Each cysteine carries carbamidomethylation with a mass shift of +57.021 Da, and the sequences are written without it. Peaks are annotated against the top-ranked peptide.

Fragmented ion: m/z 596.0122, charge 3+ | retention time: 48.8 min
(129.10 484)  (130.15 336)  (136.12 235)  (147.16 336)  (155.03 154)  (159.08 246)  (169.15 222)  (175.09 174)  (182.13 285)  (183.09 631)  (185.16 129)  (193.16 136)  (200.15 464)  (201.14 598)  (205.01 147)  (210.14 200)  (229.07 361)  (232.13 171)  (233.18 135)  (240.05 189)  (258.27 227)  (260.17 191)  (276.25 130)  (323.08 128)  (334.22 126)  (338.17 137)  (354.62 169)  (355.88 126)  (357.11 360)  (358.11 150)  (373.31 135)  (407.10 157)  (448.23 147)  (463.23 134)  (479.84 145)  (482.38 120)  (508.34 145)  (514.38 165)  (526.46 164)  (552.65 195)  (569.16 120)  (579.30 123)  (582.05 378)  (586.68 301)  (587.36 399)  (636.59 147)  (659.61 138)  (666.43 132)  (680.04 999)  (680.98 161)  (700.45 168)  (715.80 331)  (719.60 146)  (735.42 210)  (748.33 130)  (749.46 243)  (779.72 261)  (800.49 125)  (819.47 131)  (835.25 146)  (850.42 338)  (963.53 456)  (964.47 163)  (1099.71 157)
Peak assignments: 147.16: y1 +K; 260.17: y2 +L; 373.31: y3 +L; 407.10: y8(2+); 582.05: y11(2+) +PRP; 680.04: y13(2+) +PV; 715.80: y14(2+) +A; 779.72: y15(2+) +Q; 229.07: b2 +VE; 357.11: b3 +Q; 129.10: y1-H2O; 201.14: a2
Match: VEQAPVPRPGPGEVLLK (prob. 0.99)
Modifications: none | Chemical formula: C81H136N22O23 | Calculated mass: 1785.0149 Da | Precursor error: -0.1 ppm | Bond coverage: 8 of 16 | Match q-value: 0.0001 | Measured neutral mass: 1785.015 Da | Order taken from the database: V1-E2, P5-V6, P7-P9, G10-V14

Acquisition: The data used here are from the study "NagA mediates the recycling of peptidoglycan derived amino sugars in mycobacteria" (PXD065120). Species: Mycolicibacterium smegmatis. Recorded for this sample: material: whole cells; medium: Middlebrook 7H9; time: mid-exponential phase (OD600 0.8); genotype: nagA deletion mutant. The protease used was trypsin. The instrument used was Orbitrap Fusion. MS2 resolution: low (0.5 m/z tolerance).